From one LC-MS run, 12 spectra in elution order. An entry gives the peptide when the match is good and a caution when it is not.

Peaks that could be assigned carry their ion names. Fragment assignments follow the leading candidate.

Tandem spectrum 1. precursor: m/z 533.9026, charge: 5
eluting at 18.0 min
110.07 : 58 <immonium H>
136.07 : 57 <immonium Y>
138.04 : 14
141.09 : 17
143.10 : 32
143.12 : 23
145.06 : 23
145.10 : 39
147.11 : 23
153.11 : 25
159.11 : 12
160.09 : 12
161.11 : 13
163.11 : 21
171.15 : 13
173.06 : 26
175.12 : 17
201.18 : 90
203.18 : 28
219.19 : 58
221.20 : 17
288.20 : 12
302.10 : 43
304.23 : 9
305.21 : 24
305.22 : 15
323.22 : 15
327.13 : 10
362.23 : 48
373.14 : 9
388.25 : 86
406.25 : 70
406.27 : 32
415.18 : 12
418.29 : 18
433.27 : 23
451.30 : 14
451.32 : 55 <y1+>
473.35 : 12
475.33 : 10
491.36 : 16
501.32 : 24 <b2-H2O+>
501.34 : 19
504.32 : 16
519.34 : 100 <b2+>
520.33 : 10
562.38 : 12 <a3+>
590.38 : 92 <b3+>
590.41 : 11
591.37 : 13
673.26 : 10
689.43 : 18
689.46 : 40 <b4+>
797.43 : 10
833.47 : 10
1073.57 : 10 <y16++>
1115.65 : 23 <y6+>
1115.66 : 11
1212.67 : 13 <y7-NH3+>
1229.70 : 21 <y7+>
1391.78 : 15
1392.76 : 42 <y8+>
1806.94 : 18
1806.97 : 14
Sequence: [+304.2054]-TIAVVANGEIYNHEELRK[+304.2054] as its M+1 isotope - low, 45%; alternatively [+304.2054]-TIAVVAN[+0.9840]GEIYNHEELRK[+304.2054] - low, 40%
Neutral mass: 2664.477 Da (M+1 peak)

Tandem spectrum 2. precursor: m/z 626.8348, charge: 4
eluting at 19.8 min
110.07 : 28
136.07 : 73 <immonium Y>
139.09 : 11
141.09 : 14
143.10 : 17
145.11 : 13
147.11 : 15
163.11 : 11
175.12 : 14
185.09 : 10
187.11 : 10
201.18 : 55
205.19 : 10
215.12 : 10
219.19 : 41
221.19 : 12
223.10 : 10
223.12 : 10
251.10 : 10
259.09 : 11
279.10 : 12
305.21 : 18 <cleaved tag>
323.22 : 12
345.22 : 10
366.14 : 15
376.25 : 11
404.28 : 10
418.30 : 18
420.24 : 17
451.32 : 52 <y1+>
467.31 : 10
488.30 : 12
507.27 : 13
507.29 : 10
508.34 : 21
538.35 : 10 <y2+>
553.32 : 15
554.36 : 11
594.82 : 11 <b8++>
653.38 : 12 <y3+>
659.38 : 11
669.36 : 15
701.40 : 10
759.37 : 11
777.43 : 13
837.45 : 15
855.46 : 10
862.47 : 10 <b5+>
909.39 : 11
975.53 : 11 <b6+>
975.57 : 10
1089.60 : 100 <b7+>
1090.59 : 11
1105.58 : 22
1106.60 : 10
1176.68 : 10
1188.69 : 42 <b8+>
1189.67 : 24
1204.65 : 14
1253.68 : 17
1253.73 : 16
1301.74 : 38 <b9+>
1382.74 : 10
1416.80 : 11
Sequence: [+304.2054]-RDGQTLNVLVTYDAN[+0.9840]SK[+304.2054] as its M+1 isotope - moderate, 75%
Neutral mass: 2503.310 Da (M+1 peak)

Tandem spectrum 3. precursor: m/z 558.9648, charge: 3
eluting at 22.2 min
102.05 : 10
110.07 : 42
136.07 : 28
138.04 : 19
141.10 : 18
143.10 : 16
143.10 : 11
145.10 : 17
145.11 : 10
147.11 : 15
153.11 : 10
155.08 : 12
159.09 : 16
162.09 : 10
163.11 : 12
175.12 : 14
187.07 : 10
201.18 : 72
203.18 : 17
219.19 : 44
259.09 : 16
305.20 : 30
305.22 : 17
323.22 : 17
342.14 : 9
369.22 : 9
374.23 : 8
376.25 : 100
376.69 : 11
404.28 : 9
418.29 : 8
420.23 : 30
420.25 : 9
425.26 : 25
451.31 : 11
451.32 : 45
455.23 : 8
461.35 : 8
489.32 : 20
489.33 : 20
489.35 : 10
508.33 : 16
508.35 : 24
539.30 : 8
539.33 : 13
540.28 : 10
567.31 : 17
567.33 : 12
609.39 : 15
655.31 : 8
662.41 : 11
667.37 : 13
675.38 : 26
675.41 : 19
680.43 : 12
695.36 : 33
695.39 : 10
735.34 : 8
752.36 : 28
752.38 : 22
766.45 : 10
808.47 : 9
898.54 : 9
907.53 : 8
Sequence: no reliable match
Neutral mass: 1673.873 Da

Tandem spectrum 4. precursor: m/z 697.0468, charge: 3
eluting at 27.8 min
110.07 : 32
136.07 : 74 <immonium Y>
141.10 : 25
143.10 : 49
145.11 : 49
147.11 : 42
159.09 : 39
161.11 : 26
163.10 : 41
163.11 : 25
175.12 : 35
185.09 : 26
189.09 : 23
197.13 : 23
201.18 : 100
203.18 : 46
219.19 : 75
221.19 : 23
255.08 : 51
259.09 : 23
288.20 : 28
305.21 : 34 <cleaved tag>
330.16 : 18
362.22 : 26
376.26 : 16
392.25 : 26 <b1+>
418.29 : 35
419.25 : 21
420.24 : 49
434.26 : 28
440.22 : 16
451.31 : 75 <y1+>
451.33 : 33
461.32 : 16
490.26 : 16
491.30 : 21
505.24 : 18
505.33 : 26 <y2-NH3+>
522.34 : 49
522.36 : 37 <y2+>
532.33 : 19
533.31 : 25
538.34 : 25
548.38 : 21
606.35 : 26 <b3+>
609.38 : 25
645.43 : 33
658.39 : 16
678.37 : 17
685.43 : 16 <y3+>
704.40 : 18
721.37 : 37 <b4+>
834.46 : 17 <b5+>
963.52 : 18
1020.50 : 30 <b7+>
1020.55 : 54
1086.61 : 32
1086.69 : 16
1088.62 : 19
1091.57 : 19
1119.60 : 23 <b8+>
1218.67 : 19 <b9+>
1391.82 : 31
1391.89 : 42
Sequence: [+304.2054]-SVN[+0.9840]DLEGVVANYAK[+304.2054] as its M+1 isotope - moderate, 80%; alternatively [+304.2054]-SVN[+0.9840]DLEGVVAN[+0.9840]YAK[+304.2054] - very low, 10%
Protein: Alpha-glucosidase (Ahy_Scaffold6g107916, A0A444WPN3) | Position in protein: 89-102 | Organism: Arachis hypogaea | Neutral mass: 2088.119 Da (M+1 peak)

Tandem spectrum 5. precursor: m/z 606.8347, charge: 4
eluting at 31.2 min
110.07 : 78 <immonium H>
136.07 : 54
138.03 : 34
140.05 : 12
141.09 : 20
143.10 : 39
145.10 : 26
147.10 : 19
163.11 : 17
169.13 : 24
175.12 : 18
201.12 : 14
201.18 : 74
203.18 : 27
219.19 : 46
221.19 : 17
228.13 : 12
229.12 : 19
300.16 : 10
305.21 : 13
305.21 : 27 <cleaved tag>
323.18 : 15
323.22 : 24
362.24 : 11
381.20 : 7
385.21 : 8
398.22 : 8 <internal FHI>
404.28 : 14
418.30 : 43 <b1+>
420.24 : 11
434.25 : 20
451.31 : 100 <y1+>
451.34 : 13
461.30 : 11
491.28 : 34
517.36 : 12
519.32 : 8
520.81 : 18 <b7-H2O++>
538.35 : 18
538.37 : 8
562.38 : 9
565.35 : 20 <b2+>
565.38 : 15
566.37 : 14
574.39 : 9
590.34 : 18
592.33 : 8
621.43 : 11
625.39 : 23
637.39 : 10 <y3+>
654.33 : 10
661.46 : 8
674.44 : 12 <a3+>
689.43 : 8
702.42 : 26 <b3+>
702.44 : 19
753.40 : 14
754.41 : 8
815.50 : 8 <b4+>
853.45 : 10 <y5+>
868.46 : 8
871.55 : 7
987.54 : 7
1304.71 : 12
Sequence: [+304.2054]-LFHIVGSMNAPVTDGEK[+304.2054] as its M+1 isotope - low, 50%; alternatively [+304.2054]-LFHIVGSMN[+0.9840]APVTDGEK[+304.2054] - very low, 15%
Neutral mass: 2423.310 Da (M+1 peak)

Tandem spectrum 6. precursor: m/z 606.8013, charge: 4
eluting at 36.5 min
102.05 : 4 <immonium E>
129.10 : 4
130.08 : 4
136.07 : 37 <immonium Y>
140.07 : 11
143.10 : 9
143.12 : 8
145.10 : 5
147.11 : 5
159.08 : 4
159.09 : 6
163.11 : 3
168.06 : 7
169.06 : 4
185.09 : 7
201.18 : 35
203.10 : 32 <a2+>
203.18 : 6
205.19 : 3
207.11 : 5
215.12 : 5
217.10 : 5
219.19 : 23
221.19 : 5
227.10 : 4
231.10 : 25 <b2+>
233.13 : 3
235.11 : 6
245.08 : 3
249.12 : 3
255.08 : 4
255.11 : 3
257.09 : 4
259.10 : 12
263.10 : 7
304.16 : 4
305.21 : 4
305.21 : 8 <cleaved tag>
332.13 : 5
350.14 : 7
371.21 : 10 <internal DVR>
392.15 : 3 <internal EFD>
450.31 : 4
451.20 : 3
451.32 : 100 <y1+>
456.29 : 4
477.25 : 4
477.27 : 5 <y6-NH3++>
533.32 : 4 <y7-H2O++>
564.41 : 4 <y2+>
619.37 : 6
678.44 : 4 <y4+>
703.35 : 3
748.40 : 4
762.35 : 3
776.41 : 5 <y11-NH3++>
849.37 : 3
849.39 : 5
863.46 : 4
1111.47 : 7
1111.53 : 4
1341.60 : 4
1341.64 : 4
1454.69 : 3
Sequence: TEFDSFEDVRDLYEGGIK[+304.2054] - low, 50%
Neutral mass: 2423.176 Da

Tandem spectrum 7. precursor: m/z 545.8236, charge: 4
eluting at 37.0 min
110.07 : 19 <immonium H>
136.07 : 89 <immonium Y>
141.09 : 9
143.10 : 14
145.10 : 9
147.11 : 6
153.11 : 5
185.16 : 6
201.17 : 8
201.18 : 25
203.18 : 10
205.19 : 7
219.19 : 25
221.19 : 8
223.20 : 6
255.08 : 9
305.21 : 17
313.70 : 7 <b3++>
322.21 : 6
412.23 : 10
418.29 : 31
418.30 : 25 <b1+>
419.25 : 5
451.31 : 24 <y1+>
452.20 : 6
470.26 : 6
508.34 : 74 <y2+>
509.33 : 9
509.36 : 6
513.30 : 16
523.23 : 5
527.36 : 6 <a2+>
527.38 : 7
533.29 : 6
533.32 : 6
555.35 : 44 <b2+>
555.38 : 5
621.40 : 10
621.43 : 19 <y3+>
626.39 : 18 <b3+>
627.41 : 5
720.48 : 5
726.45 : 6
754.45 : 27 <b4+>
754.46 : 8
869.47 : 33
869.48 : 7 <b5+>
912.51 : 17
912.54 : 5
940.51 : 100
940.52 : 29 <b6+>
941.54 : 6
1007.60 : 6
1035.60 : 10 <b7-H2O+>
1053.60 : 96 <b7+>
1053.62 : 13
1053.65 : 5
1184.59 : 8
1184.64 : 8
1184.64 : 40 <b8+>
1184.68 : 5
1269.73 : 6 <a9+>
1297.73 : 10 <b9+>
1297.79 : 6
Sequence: [+304.2054]-LHAQN[+0.9840]AIMLYVLGK[+304.2054] - high, 95%
Modifications: an iTRAQ 8-plex tag on the N-terminus, deamidation on N5 and an iTRAQ 8-plex tag on K14 | Formula: C86[13C]14H166N24[15N]2O25S | Protein: ornithine carbamoyltransferase (Ahy_B06g086135, A0A444YWV9) | Position in protein: 425-438 | Organism: Arachis hypogaea | Neutral mass: 2179.265 Da

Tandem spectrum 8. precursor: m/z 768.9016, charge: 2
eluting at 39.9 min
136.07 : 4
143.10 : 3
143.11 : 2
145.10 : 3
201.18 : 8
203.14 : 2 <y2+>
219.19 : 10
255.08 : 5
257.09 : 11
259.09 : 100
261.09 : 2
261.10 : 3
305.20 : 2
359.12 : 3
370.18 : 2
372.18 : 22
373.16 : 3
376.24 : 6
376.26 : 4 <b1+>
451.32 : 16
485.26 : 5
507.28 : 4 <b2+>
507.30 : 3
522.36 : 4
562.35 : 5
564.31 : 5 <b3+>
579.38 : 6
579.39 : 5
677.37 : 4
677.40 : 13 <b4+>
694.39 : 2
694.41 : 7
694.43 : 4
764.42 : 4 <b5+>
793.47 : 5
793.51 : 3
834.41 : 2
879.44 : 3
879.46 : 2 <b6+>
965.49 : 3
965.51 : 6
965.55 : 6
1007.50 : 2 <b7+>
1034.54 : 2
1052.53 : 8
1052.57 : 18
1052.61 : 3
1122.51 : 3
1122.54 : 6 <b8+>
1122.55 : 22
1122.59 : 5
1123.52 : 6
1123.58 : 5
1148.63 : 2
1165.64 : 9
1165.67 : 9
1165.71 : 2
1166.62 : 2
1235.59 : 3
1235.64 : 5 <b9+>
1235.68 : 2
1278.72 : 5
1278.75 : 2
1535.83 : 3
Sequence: [+304.2054]-AMGLSDQDIVAL - high, 90%
Modifications: an iTRAQ 8-plex tag on the N-terminus | Formula: C59[13C]7H113N16[15N]O22S | Neutral mass: 1535.789 Da | Specificity: one end was not made by the enzyme

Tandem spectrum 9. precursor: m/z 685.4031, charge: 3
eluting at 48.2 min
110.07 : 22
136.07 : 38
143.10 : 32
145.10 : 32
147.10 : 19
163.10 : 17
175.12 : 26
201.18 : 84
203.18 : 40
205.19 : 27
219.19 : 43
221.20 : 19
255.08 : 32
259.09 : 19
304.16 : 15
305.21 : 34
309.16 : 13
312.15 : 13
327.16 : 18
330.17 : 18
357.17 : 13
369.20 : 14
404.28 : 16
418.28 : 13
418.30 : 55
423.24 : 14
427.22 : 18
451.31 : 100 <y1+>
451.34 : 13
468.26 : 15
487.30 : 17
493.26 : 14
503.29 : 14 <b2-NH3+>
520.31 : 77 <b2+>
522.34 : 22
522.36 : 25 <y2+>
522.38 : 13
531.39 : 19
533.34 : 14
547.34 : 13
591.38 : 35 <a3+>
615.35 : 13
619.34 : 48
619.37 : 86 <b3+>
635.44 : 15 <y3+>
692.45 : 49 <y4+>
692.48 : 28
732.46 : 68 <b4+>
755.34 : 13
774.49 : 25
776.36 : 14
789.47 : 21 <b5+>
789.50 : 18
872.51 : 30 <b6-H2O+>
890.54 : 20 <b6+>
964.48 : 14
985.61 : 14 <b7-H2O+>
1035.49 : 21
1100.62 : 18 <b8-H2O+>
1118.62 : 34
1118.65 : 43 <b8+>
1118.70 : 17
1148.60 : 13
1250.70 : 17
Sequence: [+304.2054]-TNVIGTLN[+0.9840]MLGLAK[+304.2054] - high, 95%
Modifications: an iTRAQ 8-plex tag on the N-terminus, deamidation on N8 and an iTRAQ 8-plex tag on K14 | Formula: C77[13C]14H160N22[15N]2O26S | Neutral mass: 2053.187 Da

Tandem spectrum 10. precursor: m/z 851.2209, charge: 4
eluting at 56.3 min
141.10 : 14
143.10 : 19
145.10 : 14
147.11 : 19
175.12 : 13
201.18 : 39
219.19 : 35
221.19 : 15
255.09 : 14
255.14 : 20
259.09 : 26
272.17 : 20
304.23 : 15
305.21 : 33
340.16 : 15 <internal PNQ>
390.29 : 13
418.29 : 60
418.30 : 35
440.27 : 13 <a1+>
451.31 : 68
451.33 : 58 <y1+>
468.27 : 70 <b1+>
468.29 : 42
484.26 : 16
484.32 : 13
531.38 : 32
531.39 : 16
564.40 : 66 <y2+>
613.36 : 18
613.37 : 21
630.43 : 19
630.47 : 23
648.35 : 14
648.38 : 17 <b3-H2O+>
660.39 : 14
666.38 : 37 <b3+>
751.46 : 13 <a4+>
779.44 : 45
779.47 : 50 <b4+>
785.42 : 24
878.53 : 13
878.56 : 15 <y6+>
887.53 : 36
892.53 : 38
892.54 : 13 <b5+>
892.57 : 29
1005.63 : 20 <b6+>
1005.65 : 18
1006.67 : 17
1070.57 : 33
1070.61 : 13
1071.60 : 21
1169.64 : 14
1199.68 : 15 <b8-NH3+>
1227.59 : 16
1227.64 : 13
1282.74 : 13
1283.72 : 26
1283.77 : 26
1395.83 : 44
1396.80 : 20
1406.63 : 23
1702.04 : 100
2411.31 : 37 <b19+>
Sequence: [+304.2054]-YPTILLPNQSDDLSHLALDIGGSLIK[+304.2054] - high, 90%
Modifications: an iTRAQ 8-plex tag on the N-terminus and an iTRAQ 8-plex tag on K26 | Formula: C140[13C]14H253N37[15N]2O46 | Neutral mass: 3400.854 Da

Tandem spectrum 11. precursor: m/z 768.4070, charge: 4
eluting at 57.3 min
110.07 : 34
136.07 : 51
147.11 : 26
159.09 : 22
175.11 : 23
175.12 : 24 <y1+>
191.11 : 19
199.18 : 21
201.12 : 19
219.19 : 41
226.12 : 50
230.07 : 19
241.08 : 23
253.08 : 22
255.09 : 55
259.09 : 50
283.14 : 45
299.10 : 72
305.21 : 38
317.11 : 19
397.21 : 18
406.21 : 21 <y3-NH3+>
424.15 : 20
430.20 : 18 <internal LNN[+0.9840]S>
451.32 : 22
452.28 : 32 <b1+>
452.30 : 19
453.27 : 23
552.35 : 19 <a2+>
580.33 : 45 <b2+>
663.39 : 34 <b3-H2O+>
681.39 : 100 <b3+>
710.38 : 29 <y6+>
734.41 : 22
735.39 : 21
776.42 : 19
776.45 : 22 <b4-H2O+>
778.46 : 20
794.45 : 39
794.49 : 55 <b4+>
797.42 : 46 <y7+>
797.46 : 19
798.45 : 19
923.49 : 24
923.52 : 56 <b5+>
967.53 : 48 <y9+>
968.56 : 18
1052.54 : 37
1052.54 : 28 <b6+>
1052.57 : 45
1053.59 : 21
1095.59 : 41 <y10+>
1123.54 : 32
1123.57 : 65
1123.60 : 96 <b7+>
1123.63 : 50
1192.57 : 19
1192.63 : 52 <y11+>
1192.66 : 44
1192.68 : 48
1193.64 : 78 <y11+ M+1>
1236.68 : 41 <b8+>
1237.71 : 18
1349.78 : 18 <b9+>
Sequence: [+304.2054]-FQTLEEAIILNN[+0.9840]SVPQGLSSSIFTR as its M+1 isotope - low, 40%; alternatively [+304.2054]-FQTLEEAIILN[+0.9840]NSVPQGLSSSIFTR as its M+1 isotope - very low, 35%; alternatively [+304.2054]-FQTLEEAIILN[+0.9840]N[+0.9840]SVPQGLSSSIFTR - very low, 10%
Neutral mass: 3069.599 Da (M+1 peak)

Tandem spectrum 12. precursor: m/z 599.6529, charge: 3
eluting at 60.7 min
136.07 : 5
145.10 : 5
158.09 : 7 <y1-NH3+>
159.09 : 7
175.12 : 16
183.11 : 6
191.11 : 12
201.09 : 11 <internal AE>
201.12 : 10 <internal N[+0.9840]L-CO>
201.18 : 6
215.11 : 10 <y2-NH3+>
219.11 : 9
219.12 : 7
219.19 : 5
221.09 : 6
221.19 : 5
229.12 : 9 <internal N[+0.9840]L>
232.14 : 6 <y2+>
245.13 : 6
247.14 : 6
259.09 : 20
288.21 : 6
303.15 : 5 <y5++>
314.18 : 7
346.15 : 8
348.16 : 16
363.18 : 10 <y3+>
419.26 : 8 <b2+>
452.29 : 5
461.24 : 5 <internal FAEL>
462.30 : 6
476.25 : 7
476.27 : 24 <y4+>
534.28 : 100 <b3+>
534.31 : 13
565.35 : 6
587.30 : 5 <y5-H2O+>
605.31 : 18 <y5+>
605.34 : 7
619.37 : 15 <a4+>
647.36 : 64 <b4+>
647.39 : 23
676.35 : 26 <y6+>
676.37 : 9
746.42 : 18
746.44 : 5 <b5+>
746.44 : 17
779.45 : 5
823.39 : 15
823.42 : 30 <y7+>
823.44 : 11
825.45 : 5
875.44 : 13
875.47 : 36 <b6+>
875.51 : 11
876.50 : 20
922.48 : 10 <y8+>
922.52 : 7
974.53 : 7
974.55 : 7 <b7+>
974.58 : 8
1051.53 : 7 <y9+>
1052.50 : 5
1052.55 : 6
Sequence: [+304.2054]-GGN[+0.9840]LVEVFAELMGR - very high, 98%
Modifications: an iTRAQ 8-plex tag on the N-terminus and deamidation on N3 | Formula: C72[13C]7H129N20[15N]O24S | Protein: Pyruvate dehydrogenase E1 component subunit alpha (Ahy_A03g011010, A0A444ZV61) | Position in protein: 130-143 | Organism: Arachis hypogaea | Neutral mass: 1795.937 Da

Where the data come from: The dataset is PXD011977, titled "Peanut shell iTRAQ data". The sample is from Arachis hypogaea. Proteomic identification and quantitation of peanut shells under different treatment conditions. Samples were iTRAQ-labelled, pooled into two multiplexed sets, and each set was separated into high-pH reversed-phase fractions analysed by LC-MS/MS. Recorded for this sample: run type: fraction series; material: shell; extract: high-pH reversed-phase peptide fraction; itraq channels: mixed treatment conditions. The digest was prepared with trypsin. Run on TripleTOF 5600.